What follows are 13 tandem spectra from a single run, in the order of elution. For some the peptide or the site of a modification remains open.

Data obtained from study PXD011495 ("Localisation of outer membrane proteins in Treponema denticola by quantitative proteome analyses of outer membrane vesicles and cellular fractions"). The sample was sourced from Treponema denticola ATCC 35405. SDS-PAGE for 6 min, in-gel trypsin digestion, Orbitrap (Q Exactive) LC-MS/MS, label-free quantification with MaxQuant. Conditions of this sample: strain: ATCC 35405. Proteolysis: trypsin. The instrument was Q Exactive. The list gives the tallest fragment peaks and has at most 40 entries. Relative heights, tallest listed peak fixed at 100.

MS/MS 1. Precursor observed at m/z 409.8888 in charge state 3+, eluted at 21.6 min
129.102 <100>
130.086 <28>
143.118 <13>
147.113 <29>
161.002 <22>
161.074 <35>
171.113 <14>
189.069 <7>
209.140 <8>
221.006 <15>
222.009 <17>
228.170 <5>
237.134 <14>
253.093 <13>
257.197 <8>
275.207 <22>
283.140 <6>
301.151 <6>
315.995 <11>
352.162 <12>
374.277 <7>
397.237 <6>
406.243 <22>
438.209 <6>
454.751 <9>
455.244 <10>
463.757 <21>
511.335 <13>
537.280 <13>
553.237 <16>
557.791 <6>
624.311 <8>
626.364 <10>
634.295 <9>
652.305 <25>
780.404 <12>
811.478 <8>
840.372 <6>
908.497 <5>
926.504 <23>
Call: LGMN(deam)GKDHVKK
Est. probability: 99%
Peak labels: 147.113 -> y1; 275.207 -> y2; 374.277 -> y3; 511.335 -> y4; 626.364 -> y5; 811.478 -> y7; 406.243 -> y7^2; 926.504 -> y8; 463.757 -> y8^2; 557.791 -> y10^2; 171.113 -> b2; 129.102 -> y1-H2O; 130.086 -> y1-NH3; 257.197 -> y2-H2O; 397.237 -> y7-H2O^2; 908.497 -> y8-H2O; 454.751 -> y8-H2O^2; 455.244 -> y8-NH3^2; 143.118 -> a2; 301.151 -> internal N(deam)GK; 352.162 -> internal DHV; 438.209 -> internal GKDH

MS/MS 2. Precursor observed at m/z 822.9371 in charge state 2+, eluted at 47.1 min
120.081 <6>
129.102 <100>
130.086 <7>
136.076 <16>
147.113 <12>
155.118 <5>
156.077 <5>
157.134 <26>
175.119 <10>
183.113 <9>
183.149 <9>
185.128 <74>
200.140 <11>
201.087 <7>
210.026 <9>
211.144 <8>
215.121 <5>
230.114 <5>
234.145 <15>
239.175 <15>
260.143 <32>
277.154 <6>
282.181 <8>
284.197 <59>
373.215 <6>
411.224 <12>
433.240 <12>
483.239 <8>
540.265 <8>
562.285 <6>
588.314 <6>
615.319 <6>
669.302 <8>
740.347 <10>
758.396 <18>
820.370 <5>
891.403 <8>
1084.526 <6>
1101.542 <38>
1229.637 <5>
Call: ALVMKPLAEEEAQSK at M+1
Est. probability: 99%
Peak labels: 147.113 -> y1; 234.145 -> y2; 433.240 -> y4; 562.285 -> y5; 820.370 -> y7; 891.403 -> y8; 1101.542 -> y10; 1229.637 -> y11; 615.319 -> y11^2; 185.128 -> b2; 284.197 -> b3; 129.102 -> y1-H2O; 130.086 -> y1-NH3; 157.134 -> a2; 183.149 -> internal PL-CO; 201.087 -> internal AE; 211.144 -> internal PL; 260.143 -> internal MK; 282.181 -> internal PLA; 411.224 -> internal PLAE; 540.265 -> internal PLAEE

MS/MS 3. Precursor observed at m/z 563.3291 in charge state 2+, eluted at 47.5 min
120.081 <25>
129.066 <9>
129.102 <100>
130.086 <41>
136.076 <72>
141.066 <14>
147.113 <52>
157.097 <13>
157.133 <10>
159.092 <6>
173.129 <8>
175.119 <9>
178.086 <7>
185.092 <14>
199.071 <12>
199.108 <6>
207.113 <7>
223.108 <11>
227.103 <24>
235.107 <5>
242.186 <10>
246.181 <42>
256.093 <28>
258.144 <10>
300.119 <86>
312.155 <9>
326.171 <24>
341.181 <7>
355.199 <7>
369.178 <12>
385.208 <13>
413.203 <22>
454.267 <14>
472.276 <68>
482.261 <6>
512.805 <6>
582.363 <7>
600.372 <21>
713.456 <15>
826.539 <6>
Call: (+26)-TGDLLKPEVK
Est. probability: 80%
Peak labels: 147.113 -> y1; 246.181 -> y2; 472.276 -> y4; 600.372 -> y5; 713.456 -> y6; 826.539 -> y7; 185.092 -> b2; 300.119 -> b3; 413.203 -> b4; 129.102 -> y1-H2O; 130.086 -> y1-NH3; 454.267 -> y4-H2O; 582.363 -> y5-H2O; 157.097 -> a2; 385.208 -> a4; 199.108 -> internal PE-CO; 227.103 -> internal PE; 242.186 -> internal LK; 326.171 -> internal PEV; 355.199 -> internal KPE

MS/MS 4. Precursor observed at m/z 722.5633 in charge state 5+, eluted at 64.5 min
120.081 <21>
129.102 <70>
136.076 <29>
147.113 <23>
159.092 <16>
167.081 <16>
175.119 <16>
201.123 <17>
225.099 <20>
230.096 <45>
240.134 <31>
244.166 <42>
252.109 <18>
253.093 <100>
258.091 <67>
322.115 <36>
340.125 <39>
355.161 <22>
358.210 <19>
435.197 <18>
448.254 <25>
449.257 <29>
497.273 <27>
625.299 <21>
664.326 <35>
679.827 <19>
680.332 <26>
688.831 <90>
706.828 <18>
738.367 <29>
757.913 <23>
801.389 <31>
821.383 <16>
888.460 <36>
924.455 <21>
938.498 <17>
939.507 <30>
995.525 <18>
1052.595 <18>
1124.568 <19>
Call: DHSIGAVARPDEAGVPC(cam)VSSSPEVHIMLTVHNPK at M+2
Est. probability: 90%
Peak labels: 147.113 -> y1; 244.166 -> y2; 358.210 -> y3; 939.507 -> y8; 1052.595 -> y9; 757.913 -> y13^2; 888.460 -> y16^2; 253.093 -> b2; 340.125 -> b3; 680.332 -> b7; 688.831 -> b14^2; 738.367 -> b15^2; 129.102 -> y1-H2O; 322.115 -> b3-H2O; 435.197 -> b4-H2O; 679.827 -> b14-H2O^2; 225.099 -> a2; 201.123 -> internal SI; 230.096 -> internal PC(cam)-CO; 252.109 -> internal HN; 258.091 -> internal PC(cam)

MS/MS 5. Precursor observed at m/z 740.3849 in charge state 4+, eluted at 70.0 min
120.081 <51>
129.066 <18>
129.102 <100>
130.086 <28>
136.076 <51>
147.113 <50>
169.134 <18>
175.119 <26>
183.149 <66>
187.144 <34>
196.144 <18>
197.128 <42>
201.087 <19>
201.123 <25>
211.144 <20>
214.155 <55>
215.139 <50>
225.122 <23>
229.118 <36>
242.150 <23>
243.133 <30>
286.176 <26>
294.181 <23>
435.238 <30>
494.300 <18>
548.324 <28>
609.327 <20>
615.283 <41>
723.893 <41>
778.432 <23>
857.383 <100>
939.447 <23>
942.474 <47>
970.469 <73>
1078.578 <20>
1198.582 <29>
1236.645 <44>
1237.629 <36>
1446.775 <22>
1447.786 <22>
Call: RSQQDQGGIVEIEAPISASNVMVIC(cam)KK at M+1
Est. probability: 90%
Peak labels: 147.113 -> y1; 435.238 -> y3; 548.324 -> y4; 778.432 -> y6; 1078.578 -> y9; 1236.645 -> y11; 1446.775 -> y13; 723.893 -> y13^2; 615.283 -> b5; 857.383 -> b8; 970.469 -> b9; 1198.582 -> b11; 129.102 -> y1-H2O; 130.086 -> y1-NH3; 942.474 -> a9; 1447.786 -> y13 iso1

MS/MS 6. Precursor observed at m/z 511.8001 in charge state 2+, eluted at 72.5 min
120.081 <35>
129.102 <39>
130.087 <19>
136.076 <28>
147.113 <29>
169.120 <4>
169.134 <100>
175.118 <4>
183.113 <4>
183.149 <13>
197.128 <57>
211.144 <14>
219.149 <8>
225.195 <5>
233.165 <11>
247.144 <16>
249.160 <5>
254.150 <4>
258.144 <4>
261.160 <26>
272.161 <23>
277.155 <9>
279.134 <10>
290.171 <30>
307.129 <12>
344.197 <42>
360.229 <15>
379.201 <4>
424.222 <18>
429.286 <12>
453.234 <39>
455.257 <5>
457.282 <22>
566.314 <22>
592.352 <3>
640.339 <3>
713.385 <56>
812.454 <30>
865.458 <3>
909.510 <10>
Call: IPVFLYE(me)K
Est. probability: 90%
Peak labels: 147.113 -> y1; 290.171 -> y2; 453.234 -> y3; 566.314 -> y4; 713.385 -> y5; 812.454 -> y6; 909.510 -> y7; 455.257 -> y7^2; 211.144 -> b2; 457.282 -> b4; 129.102 -> y1-H2O; 130.087 -> y1-NH3; 272.161 -> y2-H2O; 183.149 -> a2; 429.286 -> a4; 169.134 -> internal PV-CO; 197.128 -> internal PV; 219.149 -> internal VF-CO; 233.165 -> internal FL-CO; 247.144 -> internal VF; 249.160 -> internal LY-CO; 261.160 -> internal FL; 277.155 -> internal LY; 279.134 -> internal YE(me)-CO; 307.129 -> internal YE(me); 344.197 -> internal PVF; 360.229 -> internal VFL; 424.222 -> internal FLY; 120.081 -> imm. F; 136.076 -> imm. Y

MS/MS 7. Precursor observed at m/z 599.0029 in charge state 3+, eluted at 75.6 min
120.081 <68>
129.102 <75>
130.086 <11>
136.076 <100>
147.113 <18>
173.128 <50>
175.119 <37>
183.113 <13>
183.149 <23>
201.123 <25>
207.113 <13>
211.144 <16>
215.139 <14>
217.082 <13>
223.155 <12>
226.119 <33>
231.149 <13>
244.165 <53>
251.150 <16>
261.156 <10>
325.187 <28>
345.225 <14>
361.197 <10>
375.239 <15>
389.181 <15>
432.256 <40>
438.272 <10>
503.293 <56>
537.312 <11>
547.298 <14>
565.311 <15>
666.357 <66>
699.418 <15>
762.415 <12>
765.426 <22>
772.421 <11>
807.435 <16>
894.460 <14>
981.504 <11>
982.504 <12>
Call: KVFPINLSEVYASGIR at M+2
Est. probability: 99%
Peak labels: 175.119 -> y1; 345.225 -> y3; 432.256 -> y4; 503.293 -> y5; 666.357 -> y6; 765.426 -> y7; 894.460 -> y8; 981.504 -> y9; 375.239 -> b3; 699.418 -> b6; 211.144 -> b2-NH3; 173.128 -> internal LS-CO; 183.113 -> internal LS-H2O; 201.123 -> internal LS; 217.082 -> internal SE; 325.187 -> internal PIN; 438.272 -> internal PINL; 120.081 -> imm. F; 136.076 -> imm. Y; 982.504 -> y9 iso1

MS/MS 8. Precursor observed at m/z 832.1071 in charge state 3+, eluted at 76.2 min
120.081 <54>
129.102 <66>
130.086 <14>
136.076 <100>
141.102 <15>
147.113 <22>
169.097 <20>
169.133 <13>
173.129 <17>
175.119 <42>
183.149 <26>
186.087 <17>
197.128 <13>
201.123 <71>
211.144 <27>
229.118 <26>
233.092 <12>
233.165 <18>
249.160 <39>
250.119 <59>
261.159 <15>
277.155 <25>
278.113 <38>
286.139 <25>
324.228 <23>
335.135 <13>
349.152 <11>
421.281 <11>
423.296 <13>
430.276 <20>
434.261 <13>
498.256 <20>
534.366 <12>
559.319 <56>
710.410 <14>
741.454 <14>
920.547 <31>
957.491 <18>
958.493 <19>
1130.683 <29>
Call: LYLQEIGKEDLLTADEEVSLSK at M+1
Est. probability: 45%
Peak labels: 147.113 -> y1; 434.261 -> y4; 277.155 -> b2; 129.102 -> y1-H2O; 130.086 -> y1-NH3; 249.160 -> a2; 136.076 -> imm. Y

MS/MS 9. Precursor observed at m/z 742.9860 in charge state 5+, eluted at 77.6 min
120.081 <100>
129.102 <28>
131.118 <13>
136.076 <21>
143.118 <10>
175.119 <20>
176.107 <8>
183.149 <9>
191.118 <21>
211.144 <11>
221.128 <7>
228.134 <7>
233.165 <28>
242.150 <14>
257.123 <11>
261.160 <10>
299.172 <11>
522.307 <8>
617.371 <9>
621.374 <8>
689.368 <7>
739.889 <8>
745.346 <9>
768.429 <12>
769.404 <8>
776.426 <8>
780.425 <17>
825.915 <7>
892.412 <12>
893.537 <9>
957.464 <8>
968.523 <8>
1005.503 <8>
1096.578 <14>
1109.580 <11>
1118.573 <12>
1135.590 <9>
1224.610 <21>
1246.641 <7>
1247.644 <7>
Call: LQGLTDILEC(cam)TTKPIIFDGDTGGKTEHFVFTVR at M+2
Est. probability: 90%
Peak labels: 175.119 -> y1; 522.307 -> y4; 621.374 -> y5; 1135.590 -> y9; 689.368 -> y12^2; 739.889 -> y13^2; 825.915 -> y15^2; 1118.573 -> y20^2; 242.150 -> b2; 299.172 -> b3; 183.149 -> internal PI-CO; 211.144 -> internal PI; 233.165 -> internal IF-CO; 261.160 -> internal IF; 120.081 -> imm. F

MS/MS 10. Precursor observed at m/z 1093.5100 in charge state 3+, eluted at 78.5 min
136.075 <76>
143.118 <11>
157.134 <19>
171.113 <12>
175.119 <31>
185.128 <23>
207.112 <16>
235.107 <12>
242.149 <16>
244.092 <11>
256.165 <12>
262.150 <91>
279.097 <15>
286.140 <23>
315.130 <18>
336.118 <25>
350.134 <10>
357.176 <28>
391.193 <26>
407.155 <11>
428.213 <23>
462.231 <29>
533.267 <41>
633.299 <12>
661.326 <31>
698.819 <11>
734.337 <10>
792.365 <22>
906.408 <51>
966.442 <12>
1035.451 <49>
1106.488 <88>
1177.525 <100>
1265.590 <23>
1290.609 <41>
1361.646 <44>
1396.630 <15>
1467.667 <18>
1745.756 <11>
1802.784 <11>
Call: ADLGAYQNRFEMAYDGIAIAAENMQAAESR at M+2
Est. probability: 98%
Peak labels: 175.119 -> y1; 262.150 -> y2; 391.193 -> y3; 462.231 -> y4; 533.267 -> y5; 661.326 -> y6; 792.365 -> y7; 906.408 -> y8; 1035.451 -> y9; 1106.488 -> y10; 1177.525 -> y11; 1290.609 -> y12; 1361.646 -> y13; 357.176 -> b4; 428.213 -> b5; 1265.590 -> b11; 633.299 -> b11^2; 1396.630 -> b12; 698.819 -> b12^2; 1467.667 -> b13; 734.337 -> b13^2; 1745.756 -> b15; 1802.784 -> b16; 143.118 -> internal LG-CO; 157.134 -> internal IA-CO; 171.113 -> internal LG; 185.128 -> internal IA; 207.112 -> internal AY-CO; 235.107 -> internal AY; 242.149 -> internal LGA; 244.092 -> internal EN; 256.165 -> internal AIA; 279.097 -> internal YD; 286.140 -> internal DLG; 315.130 -> internal AEN; 336.118 -> internal YDG; 350.134 -> internal AYD; 407.155 -> internal AYDG; 136.075 -> imm. Y

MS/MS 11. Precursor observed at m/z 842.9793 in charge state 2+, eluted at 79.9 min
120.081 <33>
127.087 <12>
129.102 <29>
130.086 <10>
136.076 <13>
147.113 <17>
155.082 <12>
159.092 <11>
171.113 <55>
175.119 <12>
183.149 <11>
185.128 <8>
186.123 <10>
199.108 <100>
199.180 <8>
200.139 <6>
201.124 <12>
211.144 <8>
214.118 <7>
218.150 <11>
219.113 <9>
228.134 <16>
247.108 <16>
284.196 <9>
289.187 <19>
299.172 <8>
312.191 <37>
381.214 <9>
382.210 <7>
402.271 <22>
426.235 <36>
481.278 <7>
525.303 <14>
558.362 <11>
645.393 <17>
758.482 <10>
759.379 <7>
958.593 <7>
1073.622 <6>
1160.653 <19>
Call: (+26)-TALNVSDSLLSGVIAAK
Est. probability: 90%
Peak labels: 147.113 -> y1; 218.150 -> y2; 289.187 -> y3; 402.271 -> y4; 558.362 -> y6; 645.393 -> y7; 758.482 -> y8; 958.593 -> y10; 1073.622 -> y11; 1160.653 -> y12; 199.108 -> b2; 312.191 -> b3; 426.235 -> b4; 525.303 -> b5; 129.102 -> y1-H2O; 130.086 -> y1-NH3; 200.139 -> y2-H2O; 201.124 -> y2-NH3; 171.113 -> a2; 284.196 -> a3; 185.128 -> internal AL; 186.123 -> internal NV-CO; 214.118 -> internal NV; 228.134 -> internal LN; 299.172 -> internal ALN

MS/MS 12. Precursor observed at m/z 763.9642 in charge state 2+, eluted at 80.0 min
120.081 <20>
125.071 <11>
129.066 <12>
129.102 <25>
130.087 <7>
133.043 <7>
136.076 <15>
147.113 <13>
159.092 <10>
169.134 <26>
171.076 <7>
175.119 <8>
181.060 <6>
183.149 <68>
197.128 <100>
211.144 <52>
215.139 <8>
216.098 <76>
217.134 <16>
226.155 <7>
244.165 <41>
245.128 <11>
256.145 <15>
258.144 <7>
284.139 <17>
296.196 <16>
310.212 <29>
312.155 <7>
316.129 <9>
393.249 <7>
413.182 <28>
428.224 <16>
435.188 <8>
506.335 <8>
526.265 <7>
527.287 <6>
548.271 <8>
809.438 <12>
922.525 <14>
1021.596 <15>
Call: (+26)-LGVPIVITSYTLPK
Est. probability: 85%
Peak labels: 147.113 -> y1; 244.165 -> y2; 809.438 -> y7; 922.525 -> y8; 1021.596 -> y9; 197.128 -> b2; 296.196 -> b3; 393.249 -> b4; 506.335 -> b5; 129.102 -> y1-H2O; 130.087 -> y1-NH3; 226.155 -> y2-H2O; 169.134 -> a2; 310.212 -> internal VPI; 136.076 -> imm. Y

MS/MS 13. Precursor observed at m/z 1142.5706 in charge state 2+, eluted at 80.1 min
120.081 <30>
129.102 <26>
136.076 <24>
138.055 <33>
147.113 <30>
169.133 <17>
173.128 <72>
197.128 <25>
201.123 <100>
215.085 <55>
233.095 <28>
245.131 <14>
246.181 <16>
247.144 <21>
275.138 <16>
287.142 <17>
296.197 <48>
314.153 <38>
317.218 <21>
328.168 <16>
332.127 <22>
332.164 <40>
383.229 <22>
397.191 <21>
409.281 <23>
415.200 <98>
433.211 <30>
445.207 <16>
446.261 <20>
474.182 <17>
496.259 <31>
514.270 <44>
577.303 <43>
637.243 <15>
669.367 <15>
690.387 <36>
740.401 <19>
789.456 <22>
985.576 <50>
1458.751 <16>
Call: SLMTVMYTDNE(me)PVVIMEAVK
Est. probability: 75%
Alternative assignments: SLMTVMYTD(me)NEPVVIMEAVK - 10%
Peak labels for the first candidate: 147.113 -> y1; 246.181 -> y2; 317.218 -> y3; 446.261 -> y4; 577.303 -> y5; 690.387 -> y6; 789.456 -> y7; 985.576 -> y9; 1458.751 -> y13; 201.123 -> b2; 332.164 -> b3; 433.211 -> b4; 129.102 -> y1-H2O; 314.153 -> b3-H2O; 415.200 -> b4-H2O; 514.270 -> b5-H2O; 173.128 -> a2; 169.133 -> internal PV-CO; 197.128 -> internal PV; 215.085 -> internal MT-H2O; 233.095 -> internal MT; 245.131 -> internal LM; 296.197 -> internal PVV; 332.127 -> internal MEA; 409.281 -> internal PVVI; 474.182 -> internal TDNE(me); 669.367 -> internal PVVIME; 136.076 -> imm. Y